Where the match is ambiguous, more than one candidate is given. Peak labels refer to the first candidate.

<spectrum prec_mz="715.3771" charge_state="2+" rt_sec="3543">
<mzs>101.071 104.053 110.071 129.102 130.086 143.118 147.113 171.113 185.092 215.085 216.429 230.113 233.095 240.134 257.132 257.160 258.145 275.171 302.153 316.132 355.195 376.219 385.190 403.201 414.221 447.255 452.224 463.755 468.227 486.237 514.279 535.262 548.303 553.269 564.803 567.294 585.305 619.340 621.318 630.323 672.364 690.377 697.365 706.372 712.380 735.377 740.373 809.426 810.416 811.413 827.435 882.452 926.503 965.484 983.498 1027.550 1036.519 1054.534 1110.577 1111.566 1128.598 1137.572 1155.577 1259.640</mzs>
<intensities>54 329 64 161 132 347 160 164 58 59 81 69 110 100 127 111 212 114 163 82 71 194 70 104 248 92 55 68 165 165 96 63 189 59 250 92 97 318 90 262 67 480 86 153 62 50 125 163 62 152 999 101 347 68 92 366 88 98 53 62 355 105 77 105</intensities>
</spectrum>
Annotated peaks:
m/z 101.07: imm Q
m/z 104.05: imm M
m/z 110.07: imm H
m/z 129.10: y1-H2O
m/z 130.09: y1-NH3
m/z 143.12: a2
m/z 147.11: y1
m/z 171.11: b2
m/z 215.09: internal-MT-H2O
m/z 230.11: internal-TQ
m/z 233.10: internal-MT
m/z 257.16: y2-H2O
m/z 258.15: y2-NH3
m/z 275.17: y2
m/z 302.15: b3
m/z 376.22: y3
m/z 385.19: b4-H2O
m/z 403.20: b4
m/z 414.22: y8(2+)
m/z 447.26: y4
m/z 463.76: y9(2+)
m/z 486.24: b5-H2O
m/z 514.28: y10(2+)
m/z 548.30: y5
m/z 564.80: y11(2+)
m/z 585.31: b6-H2O
m/z 619.34: y6
m/z 621.32: y12-H2O(2+)
m/z 630.32: y12(2+)
m/z 672.36: y7-H2O
m/z 690.38: y7
m/z 706.37: p-H2O(2+)
m/z 712.38: a7
m/z 740.37: b7
m/z 809.43: y8-H2O
m/z 810.42: y8-NH3
m/z 811.41: b8
m/z 827.44: y8
m/z 882.45: b9
m/z 926.50: y9
m/z 965.48: b10-H2O
m/z 983.50: b10
m/z 1027.55: y10
m/z 1036.52: b11-H2O
m/z 1054.53: b11
m/z 1111.57: y11-NH3
m/z 1128.60: y11
m/z 1137.57: b12-H2O
m/z 1155.58: b12
m/z 1259.64: y12
Sequences that fit:
1. GLMTTVHAATATQK 99%
Molecular formula: C60H104N18O20S
Theoretical neutral mass: 1428.7395 Da
Mass error: +0.1 ppm
Precursor neutral mass: 1428.740 Da
Stretches of unproven order: G1-L2

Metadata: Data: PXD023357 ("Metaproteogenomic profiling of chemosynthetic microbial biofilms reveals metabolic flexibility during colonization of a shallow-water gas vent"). Conditions of this sample: organism: microbial mat metagenome (Epsilon- and Gammaproteobacteria); material: filamentous microbial biofilm; setting: shallow-water marine gas vent, about 3 m depth; extract: total protein, Laemmli buffer and urea, in-gel trypsin digest; method: label-free nanoLC-MS/MS, C18, Q Exactive HF, data-dependent acquisition. The enzyme used for digestion was trypsin.